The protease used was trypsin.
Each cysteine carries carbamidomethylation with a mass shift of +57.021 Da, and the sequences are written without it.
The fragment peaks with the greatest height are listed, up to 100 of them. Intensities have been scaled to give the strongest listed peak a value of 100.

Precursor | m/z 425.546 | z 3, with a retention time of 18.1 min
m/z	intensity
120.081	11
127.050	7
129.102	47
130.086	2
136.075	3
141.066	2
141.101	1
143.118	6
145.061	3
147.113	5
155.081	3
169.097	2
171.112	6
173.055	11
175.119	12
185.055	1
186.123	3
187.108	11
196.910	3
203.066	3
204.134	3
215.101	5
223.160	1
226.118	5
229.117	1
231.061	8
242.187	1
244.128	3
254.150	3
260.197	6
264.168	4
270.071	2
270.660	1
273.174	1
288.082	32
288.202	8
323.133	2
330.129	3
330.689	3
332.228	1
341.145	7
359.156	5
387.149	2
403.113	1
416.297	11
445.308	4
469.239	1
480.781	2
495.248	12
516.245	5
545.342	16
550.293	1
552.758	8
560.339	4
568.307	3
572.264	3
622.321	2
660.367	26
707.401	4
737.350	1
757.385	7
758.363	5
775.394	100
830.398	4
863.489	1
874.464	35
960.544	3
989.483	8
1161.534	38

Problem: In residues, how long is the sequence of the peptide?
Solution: Peptide length = 11 residues.

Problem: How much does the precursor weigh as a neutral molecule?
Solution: It comes to 1273.616 Da, via (m/z − 1.00728) × 3.

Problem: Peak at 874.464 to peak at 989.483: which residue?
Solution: Observed 115.019, residue mass 115.027, matched to aspartate (D).

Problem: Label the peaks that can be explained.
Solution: 175.119 -> y1, 288.202 -> y2, 416.297 -> y3, 545.342 -> y4, 273.174 -> y4++, 660.367 -> y5, 330.689 -> y5++, 775.394 -> y6, 874.464 -> y7, 989.483 -> y8, 495.248 -> y8++, 552.758 -> y9++, 1161.534 -> y10, 171.112 -> b2, 264.168 -> y4-H2O++, 757.385 -> y6-H2O, 758.363 -> y6-NH3, 572.264 -> y10-H2O++, 143.118 -> a2, 145.061 -> int(GD-CO), 173.055 -> int(GD), 187.108 -> int(DV-CO), 203.066 -> int(DD-CO), 215.101 -> int(DV), 231.061 -> int(DD), 242.187 -> int(KL), 288.082 -> int(GDD), 330.129 -> int(DDV), 387.149 -> int(GDDV)

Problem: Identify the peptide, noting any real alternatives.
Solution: LGDDVDDEKLR
Match probability: 99%

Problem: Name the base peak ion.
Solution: At m/z 775.394: y6, corresponding to the last 6 residues (DDEKLR), charge 1+.

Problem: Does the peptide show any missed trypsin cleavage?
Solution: missed=1; after K9.

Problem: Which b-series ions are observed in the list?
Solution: b2.

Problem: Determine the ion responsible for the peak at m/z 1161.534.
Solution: The signal at m/z 1161.534 is annotated y10: the last 10 residues (GDDVDDEKLR), charge 1+.